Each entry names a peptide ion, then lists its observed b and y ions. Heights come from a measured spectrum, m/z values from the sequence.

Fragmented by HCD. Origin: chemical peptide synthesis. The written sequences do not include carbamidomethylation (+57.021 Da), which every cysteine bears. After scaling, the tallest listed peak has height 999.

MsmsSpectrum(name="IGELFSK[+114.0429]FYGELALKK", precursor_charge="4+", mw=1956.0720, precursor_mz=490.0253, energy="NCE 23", peaks=[(147.113, 10, "y1"), (171.113, 70, "b2"), (230.168, 10, "y4++"), (275.208, 10, "y2"), (286.710, 70, "y5++"), (300.155, 120, "b3"), (356.874, 10, "y9+++"), (379.742, 70, "y7++"), (388.292, 40, "y3"), (413.239, 80, "b4"), (437.587, 50, "y10+++"), (445.243, 20, "b7++"), (459.329, 90, "y4"), (461.274, 190, "y8++"), (466.598, 150, "y11+++"), (515.621, 110, "y12+++"), (518.777, 10, "b8++"), (534.808, 270, "y9++"), (553.315, 150, "y13+++"), (560.308, 60, "b5"), (572.413, 40, "y5"), (596.329, 100, "y14+++"), (615.337, 999, "y15+++"), (647.340, 20, "b6"), (655.877, 60, "y10++"), (693.340, 40, "b11++"), (699.393, 140, "y11++"), (758.477, 30, "y7"), (772.927, 140, "y12++"), (829.469, 100, "y13++"), (889.478, 10, "b7"), (921.540, 10, "y8")])

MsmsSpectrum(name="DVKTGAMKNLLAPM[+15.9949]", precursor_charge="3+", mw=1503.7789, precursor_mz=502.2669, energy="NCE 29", peaks=[(166.053, 160, "y1"), (215.103, 40, "b2"), (263.106, 999, "y2"), (334.143, 90, "y3"), (343.198, 20, "b3"), (444.245, 30, "b4"), (473.245, 20, "b9++"), (529.787, 50, "b10++"), (586.329, 30, "b11++"), (621.847, 100, "b12++"), (703.344, 30, "b7"), (831.439, 20, "b8")])

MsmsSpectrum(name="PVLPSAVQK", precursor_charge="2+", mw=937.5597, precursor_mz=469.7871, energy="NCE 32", peaks=[(147.113, 80, "y1"), (197.128, 999, "b2"), (275.171, 170, "y2"), (310.213, 150, "b3"), (315.184, 100, "y6++"), (371.727, 10, "y7++"), (374.240, 100, "y3"), (445.277, 70, "y4"), (532.309, 90, "y5"), (565.334, 50, "b6"), (629.362, 919, "y6"), (664.403, 20, "b7"), (742.446, 450, "y7"), (841.514, 100, "y8")])

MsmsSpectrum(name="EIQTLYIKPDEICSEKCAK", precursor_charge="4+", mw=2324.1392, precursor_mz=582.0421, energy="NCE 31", peaks=[(147.113, 166, "y1"), (218.150, 36, "y2"), (243.134, 238, "b2"), (253.641, 24, "y4++"), (361.679, 24, "y6++"), (371.193, 178, "b3"), (378.181, 107, "y3"), (441.694, 119, "y7++"), (446.201, 107, "y11+++"), (488.899, 178, "y12+++"), (498.236, 95, "y8++"), (506.276, 107, "y4"), (526.594, 48, "y13+++"), (562.757, 83, "y9++"), (580.948, 630, "y14+++"), (601.327, 48, "b10++"), (618.643, 345, "y15+++"), (620.271, 83, "y10++"), (635.318, 83, "y5"), (652.325, 416, "y16+++"), (668.797, 999, "y11++"), (695.011, 83, "y17+++"), (722.350, 226, "y6"), (732.845, 535, "y12++"), (748.388, 36, "b6"), (789.387, 274, "y13++"), (861.472, 48, "b7"), (870.918, 333, "y14++"), (882.381, 226, "y7"), (927.460, 71, "y15++"), (974.490, 36, "b16++"), (977.984, 285, "y16++"), (995.465, 48, "y8"), (1042.014, 48, "y17++"), (1090.024, 48, "b18++"), (1124.507, 24, "y9"), (1201.646, 24, "b10"), (1239.534, 12, "y10"), (1336.587, 131, "y11"), (1464.682, 48, "y12"), (1577.766, 24, "y13")])

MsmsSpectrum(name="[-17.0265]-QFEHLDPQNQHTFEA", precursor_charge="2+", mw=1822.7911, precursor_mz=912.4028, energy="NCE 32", peaks=[(219.098, 30, "y2"), (259.108, 10, "b2"), (467.214, 10, "y4"), (525.209, 709, "b4"), (536.246, 20, "y9++"), (546.741, 30, "b9++"), (604.273, 130, "y5"), (610.770, 20, "b10++"), (638.293, 230, "b5"), (679.300, 160, "b11++"), (718.831, 40, "y12++"), (729.823, 190, "b12++"), (732.331, 30, "y6"), (753.320, 999, "b6"), (803.358, 60, "b13++"), (846.374, 40, "y7"), (850.373, 20, "b7"), (867.879, 120, "b14++"), (974.433, 10, "y8"), (978.432, 80, "b8"), (1071.485, 250, "y9"), (1092.474, 80, "b9"), (1186.512, 80, "y10"), (1220.533, 170, "b10"), (1299.596, 30, "y11"), (1357.592, 30, "b11")])

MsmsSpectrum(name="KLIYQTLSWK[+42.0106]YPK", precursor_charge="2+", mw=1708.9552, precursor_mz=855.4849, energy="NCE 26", peaks=[(147.113, 50, "y1"), (242.186, 70, "b2"), (244.166, 999, "y2"), (355.270, 430, "b3"), (407.229, 400, "y3"), (518.334, 160, "b4"), (577.334, 160, "y4"), (646.392, 140, "b5"), (652.374, 40, "b10++"), (747.440, 50, "b6"), (763.414, 190, "y5"), (850.446, 380, "y6"), (860.524, 230, "b7"), (963.530, 210, "y7"), (1064.578, 509, "y8"), (1133.635, 130, "b9"), (1192.636, 410, "y9"), (1303.741, 350, "b10"), (1355.699, 939, "y10"), (1466.804, 509, "b11"), (1468.783, 450, "y11"), (1581.868, 220, "y12")])

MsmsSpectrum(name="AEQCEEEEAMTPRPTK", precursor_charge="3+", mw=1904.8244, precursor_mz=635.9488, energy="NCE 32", peaks=[(147.113, 60, "y1"), (201.087, 430, "b2"), (299.687, 100, "y5++"), (329.146, 110, "b3"), (345.213, 80, "y3"), (350.211, 110, "y6++"), (415.731, 50, "y7++"), (451.250, 100, "y8++"), (489.176, 60, "b4"), (501.314, 50, "y4"), (515.771, 100, "y9++"), (580.292, 110, "y10++"), (598.367, 999, "y5"), (644.814, 180, "y11++"), (699.415, 719, "y6"), (709.335, 220, "y12++"), (747.261, 20, "b6"), (789.350, 410, "y13++"), (830.455, 509, "y7"), (853.380, 190, "y14++"), (876.304, 80, "b7"), (901.492, 440, "y8"), (917.901, 20, "y15++"), (1005.347, 40, "b8"), (1030.535, 300, "y9"), (1076.384, 30, "b9"), (1159.578, 160, "y10"), (1288.620, 90, "y11"), (1417.663, 60, "y12")])

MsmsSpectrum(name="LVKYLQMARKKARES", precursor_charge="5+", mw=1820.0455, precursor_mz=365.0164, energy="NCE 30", peaks=[(106.050, 70, "y1"), (213.160, 30, "b2"), (359.538, 50, "y9+++"), (402.224, 30, "y10+++"), (437.764, 50, "y7++"), (439.919, 60, "y11+++"), (462.231, 180, "y4"), (473.283, 410, "y8++"), (494.273, 130, "y12+++"), (504.318, 50, "b4"), (536.972, 230, "y13+++"), (538.803, 859, "y9++"), (590.326, 60, "y5"), (602.833, 999, "y10++"), (616.371, 70, "b10++"), (659.375, 779, "y11++"), (718.421, 80, "y6"), (740.906, 529, "y12++")])

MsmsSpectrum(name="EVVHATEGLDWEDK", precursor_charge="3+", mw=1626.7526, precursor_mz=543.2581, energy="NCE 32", peaks=[(147.113, 100, "y1"), (229.118, 70, "b2"), (262.140, 440, "y2"), (289.134, 30, "y4++"), (346.648, 50, "y5++"), (391.182, 250, "y3"), (403.190, 50, "y6++"), (465.246, 50, "b4"), (496.222, 60, "y8++"), (536.283, 70, "b5"), (577.262, 549, "y4"), (637.330, 40, "b6"), (650.794, 60, "y11++"), (692.289, 999, "y5"), (700.328, 40, "y12++"), (766.373, 20, "b7"), (805.373, 679, "y6"), (823.394, 160, "b8"), (862.394, 210, "y7"), (991.437, 30, "y8"), (1051.505, 20, "b10"), (1092.484, 20, "y9"), (1163.521, 40, "y10")])

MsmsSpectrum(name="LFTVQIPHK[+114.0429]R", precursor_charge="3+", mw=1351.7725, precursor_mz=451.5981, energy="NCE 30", peaks=[(175.119, 40, "y1"), (261.160, 100, "b2"), (277.662, 20, "y3++"), (326.188, 130, "y4++"), (362.207, 10, "b3"), (382.730, 20, "y5++"), (417.257, 40, "y2"), (446.759, 60, "y6++"), (496.293, 70, "y7++"), (546.817, 140, "y8++"), (554.316, 60, "y3"), (589.334, 10, "b5"), (620.352, 60, "y9++"), (651.369, 999, "y4"), (764.453, 170, "y5"), (892.511, 160, "y6"), (991.580, 20, "y7")])

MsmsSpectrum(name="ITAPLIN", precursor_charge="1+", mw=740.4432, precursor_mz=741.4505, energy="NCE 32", peaks=[(133.061, 110, "y1"), (246.145, 490, "y2"), (383.229, 250, "b4"), (456.282, 999, "y4"), (496.313, 190, "b5"), (527.319, 150, "y5")])

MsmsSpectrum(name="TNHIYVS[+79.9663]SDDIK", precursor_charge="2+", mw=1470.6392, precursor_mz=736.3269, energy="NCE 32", peaks=[(147.113, 519, "y1"), (216.098, 100, "b2"), (260.197, 519, "y2"), (353.157, 999, "b3"), (375.224, 100, "y3"), (466.241, 509, "b4"), (577.283, 70, "y5"), (628.782, 140, "y10++"), (629.304, 210, "b5"), (728.373, 90, "b6"), (1006.413, 120, "y8")])

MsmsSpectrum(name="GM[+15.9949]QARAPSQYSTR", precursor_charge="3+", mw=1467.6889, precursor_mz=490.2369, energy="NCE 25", peaks=[(205.064, 110, "b2"), (263.635, 20, "y4++"), (280.634, 20, "b5++"), (316.153, 20, "b6++"), (333.123, 30, "b3"), (363.199, 70, "y3"), (364.679, 20, "b7++"), (408.195, 20, "b8++"), (419.706, 30, "y7++"), (472.224, 20, "b9++"), (526.262, 140, "y4"), (533.275, 80, "y9++"), (568.794, 270, "y10++"), (631.298, 40, "b6"), (632.823, 999, "y11++"), (654.321, 40, "y5"), (741.353, 40, "y6"), (815.383, 10, "b8"), (838.405, 20, "y7"), (943.441, 20, "b9")])